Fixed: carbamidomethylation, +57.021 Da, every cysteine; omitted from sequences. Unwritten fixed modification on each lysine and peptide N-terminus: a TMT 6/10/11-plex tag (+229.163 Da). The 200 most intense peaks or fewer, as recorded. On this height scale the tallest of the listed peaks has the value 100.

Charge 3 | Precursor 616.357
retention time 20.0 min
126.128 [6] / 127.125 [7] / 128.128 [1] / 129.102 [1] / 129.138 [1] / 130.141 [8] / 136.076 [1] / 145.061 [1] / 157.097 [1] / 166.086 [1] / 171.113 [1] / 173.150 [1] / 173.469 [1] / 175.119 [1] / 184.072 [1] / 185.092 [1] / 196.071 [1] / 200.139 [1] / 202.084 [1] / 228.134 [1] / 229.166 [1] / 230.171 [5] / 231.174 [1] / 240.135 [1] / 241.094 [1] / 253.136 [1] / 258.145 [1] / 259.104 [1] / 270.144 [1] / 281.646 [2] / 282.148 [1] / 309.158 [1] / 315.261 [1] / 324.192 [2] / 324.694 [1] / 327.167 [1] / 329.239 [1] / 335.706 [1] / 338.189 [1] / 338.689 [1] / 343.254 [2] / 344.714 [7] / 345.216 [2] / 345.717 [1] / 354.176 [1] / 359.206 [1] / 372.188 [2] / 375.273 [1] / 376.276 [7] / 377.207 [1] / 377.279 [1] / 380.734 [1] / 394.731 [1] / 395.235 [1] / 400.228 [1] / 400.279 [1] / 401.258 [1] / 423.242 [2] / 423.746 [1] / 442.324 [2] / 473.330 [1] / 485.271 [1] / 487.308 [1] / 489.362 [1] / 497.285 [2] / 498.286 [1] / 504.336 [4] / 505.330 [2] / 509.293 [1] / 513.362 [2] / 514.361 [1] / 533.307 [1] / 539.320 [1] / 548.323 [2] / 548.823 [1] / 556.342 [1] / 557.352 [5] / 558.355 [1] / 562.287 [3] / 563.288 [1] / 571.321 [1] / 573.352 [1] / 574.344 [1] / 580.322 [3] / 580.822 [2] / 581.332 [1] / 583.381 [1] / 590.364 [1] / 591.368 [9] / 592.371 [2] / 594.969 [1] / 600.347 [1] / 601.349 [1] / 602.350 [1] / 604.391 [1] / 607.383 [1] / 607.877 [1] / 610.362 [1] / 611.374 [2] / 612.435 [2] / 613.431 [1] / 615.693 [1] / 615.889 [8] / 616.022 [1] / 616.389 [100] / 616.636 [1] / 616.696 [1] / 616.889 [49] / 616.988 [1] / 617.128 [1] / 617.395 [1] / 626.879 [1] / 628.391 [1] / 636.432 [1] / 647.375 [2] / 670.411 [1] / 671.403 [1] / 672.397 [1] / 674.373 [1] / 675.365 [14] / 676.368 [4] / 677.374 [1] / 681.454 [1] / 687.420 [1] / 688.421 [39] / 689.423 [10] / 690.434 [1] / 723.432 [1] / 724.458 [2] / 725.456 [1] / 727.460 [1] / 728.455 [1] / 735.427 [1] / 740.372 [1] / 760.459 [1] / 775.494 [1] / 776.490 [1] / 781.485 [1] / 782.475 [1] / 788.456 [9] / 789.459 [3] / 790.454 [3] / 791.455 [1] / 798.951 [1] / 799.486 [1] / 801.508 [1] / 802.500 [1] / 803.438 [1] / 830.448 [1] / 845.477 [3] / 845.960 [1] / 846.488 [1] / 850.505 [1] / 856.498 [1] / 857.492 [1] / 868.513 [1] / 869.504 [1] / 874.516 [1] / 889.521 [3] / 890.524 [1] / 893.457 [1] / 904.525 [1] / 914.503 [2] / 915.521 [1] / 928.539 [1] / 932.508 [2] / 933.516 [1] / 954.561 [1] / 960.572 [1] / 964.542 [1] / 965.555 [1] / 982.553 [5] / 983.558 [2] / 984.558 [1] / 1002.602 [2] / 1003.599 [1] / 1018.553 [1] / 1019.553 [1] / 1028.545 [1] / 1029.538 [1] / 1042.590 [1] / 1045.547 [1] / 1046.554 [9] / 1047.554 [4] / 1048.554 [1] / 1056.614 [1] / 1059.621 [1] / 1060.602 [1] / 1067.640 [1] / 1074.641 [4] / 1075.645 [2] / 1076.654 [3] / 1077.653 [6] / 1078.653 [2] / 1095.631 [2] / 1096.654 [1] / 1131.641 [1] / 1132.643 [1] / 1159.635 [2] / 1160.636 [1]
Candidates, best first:
#1 M[Oxidation]QGIIGSNLPSQK	confident
PTMs: oxidation on M1
Calculated mass: 1846.0388 Da
Cleavages seen: 11 of 12
Protein match: Intraflagellar transport protein 74 (IFT74, Q6RCE1)
Location: 450-462
Protein's organism: Chlamydomonas reinhardtii
Labelled peaks:
126.128 → reporter ion
127.125 → reporter ion
128.128 → reporter ion
129.138 → reporter ion
130.141 → reporter ion
145.061 → int(GS)
157.097 → int(PS-CO)
171.113 → int(GI)
184.072 → int(SN-H2O)
185.092 → int(PS)
200.139 → int(NL-CO)
202.084 → int(SN)
228.134 → int(NL)
230.171 → intact tag
231.174 → intact tag M+1
240.135 → int(IGS-H2O)
241.094 → int(GSN-H2O)
258.145 → int(IGS)
259.104 → int(GSN)
335.706 → y4-H2O²⁺
344.714 → y4²⁺
345.216 → y4²⁺ M+1
345.717 → y4²⁺ M+2
372.188 → int(IGSN)
376.276 → y1
377.207 → b1
377.279 → y1 M+1
401.258 → y5²⁺
487.308 → y2-NH3
498.286 → b3-CH4SO
504.336 → y2
562.287 → b3
563.288 → b3 M+1
573.352 → y3-H2O
574.344 → y3-NH3
591.368 → y3
592.371 → y3 M+1
611.374 → b4-CH4SO
647.375 → a4
670.411 → y4-H2O
675.365 → b4
676.368 → b4 M+1
677.374 → b4 M+2
688.421 → y4
689.423 → y4 M+1
724.458 → b5-CH4SO
725.456 → b5-CH4SO M+1
760.459 → a5
788.456 → b5
789.459 → b5 M+1
801.508 → y5
845.477 → b6
846.488 → b6 M+1
868.513 → b7-CH4SO
914.503 → b7-H2O
932.508 → b7
933.516 → b7 M+1
982.553 → b8-CH4SO
983.558 → b8-CH4SO M+1
984.558 → b8-CH4SO M+2
1018.553 → a8
1019.553 → a8 M+1
1028.545 → b8-H2O
1046.554 → b8
1047.554 → b8 M+1
1048.554 → b8 M+2
1131.641 → a9
1132.643 → a9 M+1
1159.635 → b9
1160.636 → b9 M+1

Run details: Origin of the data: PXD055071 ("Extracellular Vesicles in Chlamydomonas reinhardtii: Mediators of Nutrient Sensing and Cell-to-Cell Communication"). Sample: Chlamydomonas reinhardtii. Experimental condition: material: extracellular vesicles from culture medium. Peptides were produced with trypsin as the protease. Measured on Orbitrap Fusion (HCD).